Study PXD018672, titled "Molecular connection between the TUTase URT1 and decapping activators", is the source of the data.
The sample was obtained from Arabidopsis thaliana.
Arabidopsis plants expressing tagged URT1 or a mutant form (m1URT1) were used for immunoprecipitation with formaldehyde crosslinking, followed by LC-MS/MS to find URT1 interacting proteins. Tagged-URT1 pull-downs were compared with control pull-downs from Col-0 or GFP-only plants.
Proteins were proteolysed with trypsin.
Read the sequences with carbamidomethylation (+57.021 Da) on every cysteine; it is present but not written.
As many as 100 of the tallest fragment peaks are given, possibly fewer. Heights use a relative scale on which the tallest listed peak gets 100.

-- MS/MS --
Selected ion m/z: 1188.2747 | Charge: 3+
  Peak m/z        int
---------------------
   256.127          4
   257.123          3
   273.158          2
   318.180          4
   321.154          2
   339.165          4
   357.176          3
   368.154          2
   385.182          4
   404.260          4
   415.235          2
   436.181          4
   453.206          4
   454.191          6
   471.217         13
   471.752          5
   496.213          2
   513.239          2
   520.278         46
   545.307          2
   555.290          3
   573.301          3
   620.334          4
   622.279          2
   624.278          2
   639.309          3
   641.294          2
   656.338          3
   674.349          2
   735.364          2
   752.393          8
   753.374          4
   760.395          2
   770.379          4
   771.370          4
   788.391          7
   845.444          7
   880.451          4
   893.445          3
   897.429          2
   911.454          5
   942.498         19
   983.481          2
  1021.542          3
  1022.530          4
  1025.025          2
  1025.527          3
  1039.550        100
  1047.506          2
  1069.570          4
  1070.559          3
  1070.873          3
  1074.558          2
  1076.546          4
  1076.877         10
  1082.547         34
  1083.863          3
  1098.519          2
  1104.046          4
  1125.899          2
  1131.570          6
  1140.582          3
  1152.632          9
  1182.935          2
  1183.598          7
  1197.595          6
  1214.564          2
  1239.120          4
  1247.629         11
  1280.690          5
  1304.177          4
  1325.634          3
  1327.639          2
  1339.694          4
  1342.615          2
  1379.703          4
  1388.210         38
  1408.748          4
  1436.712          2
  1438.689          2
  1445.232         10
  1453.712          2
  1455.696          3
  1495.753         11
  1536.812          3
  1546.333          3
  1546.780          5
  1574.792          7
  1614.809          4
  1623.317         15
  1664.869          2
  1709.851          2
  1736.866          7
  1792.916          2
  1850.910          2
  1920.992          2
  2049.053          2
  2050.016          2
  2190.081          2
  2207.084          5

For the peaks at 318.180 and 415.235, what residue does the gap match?
That is a gap of 97.055, so it matches proline (P) (residue mass 97.053).

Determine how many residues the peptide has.
A total of 32 residues.

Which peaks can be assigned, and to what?
1039.550: y9
520.278: y9²⁺
1388.210: y24²⁺
1082.547: y29³⁺
942.498: y8
1623.317: y29²⁺
471.217: PGTTN internal
1247.629: y21²⁺
1495.753: y26²⁺
1445.232: y25²⁺
1152.632: y10
845.444: y7
1574.792: y28²⁺
1183.598: y20²⁺
788.391: b8
1131.570: y19-NH3²⁺
1280.690: y11
471.752: y8²⁺
1304.177: y22²⁺
620.334: y5
1379.703: y24-NH3²⁺
770.379: b8-H2O
1339.694: y23²⁺
256.127: PGT internal
1239.120: y21-NH3²⁺
771.370: b8-NH3
318.180: b3
1408.748: y12
1614.809: y29-NH3²⁺
1022.530: y9-NH3
404.260: y3
1069.570: b11
385.182: QQQ internal
357.176: PGTT internal
1025.527: y17²⁺ isotope
257.123: QQ internal
656.338: b7-H2O
1536.812: y13
573.301: b6
1021.542: y9-H2O
555.290: b6-H2O
674.349: b7
760.395: y13-NH3²⁺
2049.053: y17
1664.869: y14
1436.712: y25-NH3²⁺
1025.025: y17²⁺
513.239: QQQQ internal
1920.992: y16
415.235: b4
545.307: a6
1074.558: y18²⁺
1792.916: y15

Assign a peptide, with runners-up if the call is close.
LGFPGTTNPAIQSMVQQQQQQQLPPPQSETRK
P(correct): 99%